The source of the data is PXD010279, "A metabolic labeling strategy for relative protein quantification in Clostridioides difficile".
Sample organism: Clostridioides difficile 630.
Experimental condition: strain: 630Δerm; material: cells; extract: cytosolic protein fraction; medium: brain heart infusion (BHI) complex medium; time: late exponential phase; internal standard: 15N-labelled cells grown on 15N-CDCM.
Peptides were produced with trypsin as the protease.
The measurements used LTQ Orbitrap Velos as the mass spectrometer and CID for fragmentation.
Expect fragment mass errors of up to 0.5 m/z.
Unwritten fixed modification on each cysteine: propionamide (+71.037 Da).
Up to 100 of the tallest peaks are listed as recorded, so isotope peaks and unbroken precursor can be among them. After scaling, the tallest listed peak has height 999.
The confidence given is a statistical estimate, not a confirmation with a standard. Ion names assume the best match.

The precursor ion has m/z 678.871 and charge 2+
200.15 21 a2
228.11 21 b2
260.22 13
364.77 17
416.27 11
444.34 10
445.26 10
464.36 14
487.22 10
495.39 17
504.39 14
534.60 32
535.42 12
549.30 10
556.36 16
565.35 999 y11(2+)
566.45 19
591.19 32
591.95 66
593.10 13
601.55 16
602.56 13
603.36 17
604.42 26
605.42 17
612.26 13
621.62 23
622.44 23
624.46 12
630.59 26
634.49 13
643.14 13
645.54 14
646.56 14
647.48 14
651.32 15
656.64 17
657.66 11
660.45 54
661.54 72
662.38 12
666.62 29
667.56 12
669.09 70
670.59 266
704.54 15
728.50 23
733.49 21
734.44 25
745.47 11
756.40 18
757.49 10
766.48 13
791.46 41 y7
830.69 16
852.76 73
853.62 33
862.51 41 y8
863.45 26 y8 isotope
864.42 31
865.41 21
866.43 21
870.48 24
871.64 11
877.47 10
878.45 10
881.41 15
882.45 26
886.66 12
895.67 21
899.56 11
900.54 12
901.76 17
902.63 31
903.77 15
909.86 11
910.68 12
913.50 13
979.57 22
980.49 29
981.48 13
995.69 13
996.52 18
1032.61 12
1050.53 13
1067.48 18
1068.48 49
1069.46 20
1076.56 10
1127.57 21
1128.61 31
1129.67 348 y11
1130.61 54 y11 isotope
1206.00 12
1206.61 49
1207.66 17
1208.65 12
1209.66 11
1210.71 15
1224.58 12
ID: NIPGLASISEDIK - 98%
Modifications: none
Chemical formula: C59H101N15O21
Share of listed intensity explained: 42%
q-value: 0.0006
Precursor neutral mass: 1355.727 Da